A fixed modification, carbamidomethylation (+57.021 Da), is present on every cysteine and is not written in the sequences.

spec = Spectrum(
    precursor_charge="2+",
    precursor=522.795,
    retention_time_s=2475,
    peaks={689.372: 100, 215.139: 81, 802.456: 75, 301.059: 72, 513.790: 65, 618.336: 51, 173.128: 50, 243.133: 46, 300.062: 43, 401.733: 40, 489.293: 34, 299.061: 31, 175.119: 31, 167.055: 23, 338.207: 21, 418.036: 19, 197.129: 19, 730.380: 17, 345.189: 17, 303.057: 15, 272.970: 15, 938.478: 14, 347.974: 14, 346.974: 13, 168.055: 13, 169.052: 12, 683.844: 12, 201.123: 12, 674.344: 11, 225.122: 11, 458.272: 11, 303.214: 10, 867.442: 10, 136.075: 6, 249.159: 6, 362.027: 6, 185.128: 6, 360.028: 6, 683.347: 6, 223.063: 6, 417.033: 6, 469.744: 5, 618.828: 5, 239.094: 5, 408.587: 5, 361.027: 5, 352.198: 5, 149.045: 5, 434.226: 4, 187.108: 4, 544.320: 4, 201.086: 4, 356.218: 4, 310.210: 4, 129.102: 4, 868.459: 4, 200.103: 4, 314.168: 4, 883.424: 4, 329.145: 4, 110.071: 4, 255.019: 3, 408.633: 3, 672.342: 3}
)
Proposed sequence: ELLAEWKR
Estimated confidence: very strong
Modified residues: none
Bonds covered: 7 of 7
Protein match: DNA polymerase iota (POLI, Q9UNA4)
Protein positions: 723-730
Precursor neutral mass: 1043.575 Da
Peak assignments: y1 (175.119); internal-LA (185.128); internal-AE (201.086); a2 (215.139); b2-H2O (225.122); b2 (243.133); y2 (303.214); internal-LAE (314.168); b3-H2O (338.207); y5(2+) (345.189); b3 (356.218); y6(2+) (401.733); y7(2+) (458.272); y3 (489.293); parent-H2O(2+) (513.790); y4 (618.336); y5-NH3 (672.342); y5 (689.372); y6 (802.456)

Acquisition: The specimen is from Homo sapiens. The enzyme used for digestion was trypsin. Fragmentation by HCD.